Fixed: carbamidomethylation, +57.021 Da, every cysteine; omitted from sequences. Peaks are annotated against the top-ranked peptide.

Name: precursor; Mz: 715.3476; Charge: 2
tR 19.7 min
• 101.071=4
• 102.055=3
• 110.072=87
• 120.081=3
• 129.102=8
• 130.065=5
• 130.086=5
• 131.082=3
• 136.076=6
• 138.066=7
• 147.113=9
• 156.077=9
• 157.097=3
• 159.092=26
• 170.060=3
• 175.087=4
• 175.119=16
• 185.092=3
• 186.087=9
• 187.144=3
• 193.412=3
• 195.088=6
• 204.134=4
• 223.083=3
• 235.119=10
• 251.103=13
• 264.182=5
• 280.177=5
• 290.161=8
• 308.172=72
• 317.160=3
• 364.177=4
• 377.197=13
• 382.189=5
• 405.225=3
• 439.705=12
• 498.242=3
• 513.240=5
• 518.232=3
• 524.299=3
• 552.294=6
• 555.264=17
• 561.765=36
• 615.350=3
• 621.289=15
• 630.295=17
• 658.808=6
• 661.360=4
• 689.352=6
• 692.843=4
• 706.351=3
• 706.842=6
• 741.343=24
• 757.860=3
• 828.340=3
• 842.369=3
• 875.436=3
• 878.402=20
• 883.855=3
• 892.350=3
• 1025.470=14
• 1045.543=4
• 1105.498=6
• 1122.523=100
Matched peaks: {"y9": 1122.523, "Imm-H": 110.072, "b3": 308.172, "y9++": 561.765, "Imm-W": 159.092, "y6": 741.343, "y7": 878.402, "y10++": 630.295, "y5": 555.264, "y1": 175.119, "y10-H2O++": 621.289, "y8": 1025.470, "y7++": 439.705, "internal HP": 235.119, "b3-H2O": 290.161, "y9-NH3": 1105.498, "b5": 552.294, "b6": 689.352, "y11++": 658.808, "internal GH": 195.088, "a3": 280.177, "internal HPF": 382.189, "y8++": 513.240, "a6": 661.360, "b7": 875.436, "b4": 405.225, "Imm-E": 102.055, "a5": 524.299, "y4": 498.242, "Imm-F": 120.081}
Candidate peptides:
  LGHPFHWGGHER [secure]
Modified residues: none; Molecular formula: C66H88N22O15; Monoisotopic mass: 1428.6800 Da; Intensity explained: 77%; Cleavages seen: 9 of 11; Species: Homo sapiens; Observed mass: 1428.681 Da

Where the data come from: The sample material stems from Homo sapiens. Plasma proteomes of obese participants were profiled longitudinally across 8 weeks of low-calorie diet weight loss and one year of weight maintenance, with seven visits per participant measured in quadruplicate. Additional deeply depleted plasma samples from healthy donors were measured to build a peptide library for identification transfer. Conditions of this sample: material: blood plasma. MS/MS fragmentation: HCD.